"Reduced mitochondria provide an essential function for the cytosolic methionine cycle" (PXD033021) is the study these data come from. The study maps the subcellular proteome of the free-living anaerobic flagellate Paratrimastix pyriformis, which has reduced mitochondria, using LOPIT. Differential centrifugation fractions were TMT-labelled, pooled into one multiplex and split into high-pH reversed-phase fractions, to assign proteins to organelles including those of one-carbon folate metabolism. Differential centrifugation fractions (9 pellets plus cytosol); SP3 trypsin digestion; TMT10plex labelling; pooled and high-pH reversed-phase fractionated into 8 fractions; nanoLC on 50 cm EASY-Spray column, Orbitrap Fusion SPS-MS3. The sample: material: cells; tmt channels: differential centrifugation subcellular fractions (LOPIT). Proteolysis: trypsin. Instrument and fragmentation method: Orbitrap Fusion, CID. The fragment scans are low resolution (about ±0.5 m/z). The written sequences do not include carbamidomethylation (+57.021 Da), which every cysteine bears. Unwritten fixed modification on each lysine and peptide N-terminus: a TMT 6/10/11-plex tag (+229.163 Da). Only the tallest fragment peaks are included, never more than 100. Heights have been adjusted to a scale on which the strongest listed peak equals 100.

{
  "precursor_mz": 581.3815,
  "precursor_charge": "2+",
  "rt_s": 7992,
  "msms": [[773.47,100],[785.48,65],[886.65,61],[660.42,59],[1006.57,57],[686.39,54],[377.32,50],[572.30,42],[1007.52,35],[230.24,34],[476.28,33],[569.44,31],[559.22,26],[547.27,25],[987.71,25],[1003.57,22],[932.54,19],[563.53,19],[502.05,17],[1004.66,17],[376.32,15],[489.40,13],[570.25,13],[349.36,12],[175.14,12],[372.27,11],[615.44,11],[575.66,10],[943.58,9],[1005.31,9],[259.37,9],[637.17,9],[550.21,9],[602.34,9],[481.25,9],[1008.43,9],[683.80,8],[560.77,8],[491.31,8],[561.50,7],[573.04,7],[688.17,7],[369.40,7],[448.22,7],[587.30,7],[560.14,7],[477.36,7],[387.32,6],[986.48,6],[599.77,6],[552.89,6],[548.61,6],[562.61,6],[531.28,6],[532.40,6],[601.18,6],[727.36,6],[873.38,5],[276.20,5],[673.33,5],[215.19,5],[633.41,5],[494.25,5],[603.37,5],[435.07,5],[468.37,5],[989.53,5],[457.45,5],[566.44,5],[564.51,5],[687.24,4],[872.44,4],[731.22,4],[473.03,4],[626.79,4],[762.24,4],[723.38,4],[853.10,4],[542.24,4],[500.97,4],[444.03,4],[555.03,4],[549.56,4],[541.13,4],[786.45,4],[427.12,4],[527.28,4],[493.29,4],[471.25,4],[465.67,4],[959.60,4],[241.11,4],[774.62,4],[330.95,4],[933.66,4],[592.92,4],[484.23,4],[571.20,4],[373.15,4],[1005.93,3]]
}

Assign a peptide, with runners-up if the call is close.
1) FVALLLTR (0.99)

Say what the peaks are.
{"175.14": "y1", "276.20": "y2", "349.36": "a1", "372.27": "y3-NH3", "373.15": "y3-NH3 isotope", "377.32": "b1", "448.22": "a2", "476.28": "b2", "477.36": "b2 isotope", "547.27": "b3", "572.30": "p-H2O++", "615.44": "y5", "660.42": "b4", "686.39": "y6", "687.24": "y6 isotope", "773.47": "b5", "774.62": "b5 isotope", "785.48": "y7", "786.45": "y7 isotope", "886.65": "b6", "959.60": "a7", "987.71": "b7"}

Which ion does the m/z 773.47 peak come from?
That's b5 at m/z 773.47, in other words the first 5 residues (FVALL), charge 1+.

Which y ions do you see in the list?
y1, y2, y5, y6 and y7.